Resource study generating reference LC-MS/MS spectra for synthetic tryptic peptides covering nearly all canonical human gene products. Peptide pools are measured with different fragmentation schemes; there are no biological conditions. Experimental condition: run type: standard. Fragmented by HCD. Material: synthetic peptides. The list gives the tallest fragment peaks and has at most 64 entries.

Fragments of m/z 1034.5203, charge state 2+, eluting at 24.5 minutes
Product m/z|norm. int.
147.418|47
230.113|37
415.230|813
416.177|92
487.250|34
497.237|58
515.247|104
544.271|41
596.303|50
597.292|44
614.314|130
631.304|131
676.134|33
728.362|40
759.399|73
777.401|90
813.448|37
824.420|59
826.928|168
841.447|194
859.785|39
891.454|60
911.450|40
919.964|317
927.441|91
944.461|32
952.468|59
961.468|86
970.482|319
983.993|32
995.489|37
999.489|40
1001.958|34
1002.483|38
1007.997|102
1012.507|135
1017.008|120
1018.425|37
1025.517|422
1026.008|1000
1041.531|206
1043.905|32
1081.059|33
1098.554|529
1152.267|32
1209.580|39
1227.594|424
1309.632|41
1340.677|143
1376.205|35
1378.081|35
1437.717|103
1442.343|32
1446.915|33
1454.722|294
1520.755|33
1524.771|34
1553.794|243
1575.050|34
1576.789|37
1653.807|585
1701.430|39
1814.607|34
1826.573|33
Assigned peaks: 415.230 -> y4, 544.271 -> y5 +E, 631.304 -> y6 +S, 759.399 -> y7 +K, 1041.531 -> y10 +PGQ, 1098.554 -> y11 +G, 1227.594 -> y12 +E, 1340.677 -> y13 +I, 1454.722 -> y14 +N, 1553.794 -> y15 +V, 777.401 -> y15 2+, 826.928 -> y16 2+ +V, 891.454 -> y17 2+ +E, 919.964 -> y18 2+ +G, 983.993 -> y19 2+ +Q, 230.113 -> b2 +TQ, 416.177 -> b4 +GE, 515.247 -> b5 +V, 614.314 -> b6 +V, 728.362 -> b7 +N, 841.447 -> b8 +I, 970.482 -> b9 +E, 1309.632 -> b13, 1437.717 -> b14 +K, 1524.771 -> b15 +S, 1653.807 -> b16 +E, 961.468 -> b19 2+ +PGN, 927.441 -> y9-NH3, 1209.580 -> y12-H2O, 911.450 -> y18-NH3 2+, 497.237 -> b5-H2O, 596.303 -> b6-H2O, 597.292 -> b6-NH3, 824.420 -> b8-NH3, 952.468 -> b9-H2O, 487.250 -> a5, 813.448 -> a8, 1025.517 -> precursor-H2O 2+, 1026.008 -> precursor-NH3 2+
Leading candidate: TQGEVVNIEGPGQKSEPGNK [almost certain]
Modifications: none; Molecular formula: C86H142N26O33; Monoisotopic mass: 2067.0233 Da; Share of listed intensity explained: 86%; Cleavages seen: 15 of 19; Order taken from the database: P11-Q13, P17-N19